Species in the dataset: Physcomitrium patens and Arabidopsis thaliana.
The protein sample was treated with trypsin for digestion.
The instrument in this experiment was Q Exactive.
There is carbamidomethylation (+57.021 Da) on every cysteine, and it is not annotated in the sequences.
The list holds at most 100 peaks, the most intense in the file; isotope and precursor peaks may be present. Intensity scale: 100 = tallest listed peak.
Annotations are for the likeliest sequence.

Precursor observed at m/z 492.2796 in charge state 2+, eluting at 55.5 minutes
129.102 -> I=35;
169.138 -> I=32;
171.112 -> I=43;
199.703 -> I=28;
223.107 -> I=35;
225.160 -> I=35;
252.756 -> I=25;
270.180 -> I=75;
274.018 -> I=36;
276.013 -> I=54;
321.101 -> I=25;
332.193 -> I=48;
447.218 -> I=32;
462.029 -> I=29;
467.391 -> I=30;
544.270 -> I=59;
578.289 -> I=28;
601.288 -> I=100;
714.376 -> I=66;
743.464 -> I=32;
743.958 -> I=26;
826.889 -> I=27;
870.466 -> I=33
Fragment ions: y1-H2O 129.102; b2 171.112; b3 270.180; y4 332.193; y5 447.218; y6 544.270; y7 601.288; y8 714.376; y10 870.466
Candidates:
* IGVLGPN[Deamidated]GAGK (very strong)
Mods: deamidation on N7
Theoretical neutral mass: 982.5447 Da
Error: -0.1 ppm
Source protein: ABC transporter domain-containing protein (LOC112278821, A0A2K1L300)
Protein's organism: Physcomitrium patens
Order not shown by the fragments: G8-K11